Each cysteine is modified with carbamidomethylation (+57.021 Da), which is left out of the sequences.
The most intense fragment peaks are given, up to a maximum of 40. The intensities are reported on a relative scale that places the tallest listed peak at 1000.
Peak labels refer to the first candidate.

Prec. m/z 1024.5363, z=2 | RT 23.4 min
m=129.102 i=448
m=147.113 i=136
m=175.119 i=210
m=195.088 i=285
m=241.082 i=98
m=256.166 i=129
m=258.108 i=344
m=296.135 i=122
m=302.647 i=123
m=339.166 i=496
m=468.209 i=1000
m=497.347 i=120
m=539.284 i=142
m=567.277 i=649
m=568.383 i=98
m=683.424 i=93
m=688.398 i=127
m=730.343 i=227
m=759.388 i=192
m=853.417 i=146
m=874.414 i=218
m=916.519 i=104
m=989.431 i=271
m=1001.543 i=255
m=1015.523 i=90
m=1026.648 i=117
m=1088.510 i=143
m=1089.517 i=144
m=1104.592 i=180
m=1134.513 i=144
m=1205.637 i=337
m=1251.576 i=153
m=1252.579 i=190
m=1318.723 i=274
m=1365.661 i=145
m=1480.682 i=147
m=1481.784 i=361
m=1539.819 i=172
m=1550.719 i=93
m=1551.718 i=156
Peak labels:
147.113 y(1)
688.398 y(6)
1104.592 y(10)
1205.637 y(11)
1318.723 y(12)
1481.784 y(13)
339.166 b(3)
468.209 b(4)
567.277 b(5)
730.343 b(6)
129.102 y(1)-H2O
539.284 a(5)
1015.523 prec-H2O 2+
258.108 int. QE
Suggested sequence: (pyro)-QVQEVYLTTSLDQEGVKK (secure, 99%)
Modified residues: cyclisation to pyroglutamate on the N-terminus; Elemental formula: C90H146N22O32; Theoretical neutral mass: 2047.0474 Da; Explained intensity: 54%; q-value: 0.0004; Protein match: S1 motif domain-containing protein (LOC100833526, I1GKX9); Location: 352-369

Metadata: Taxonomy: Brachypodium distachyon. The protein sample was treated with trypsin for digestion. Peptides were fragmented with HCD and the spectra were recorded on Q Exactive HF.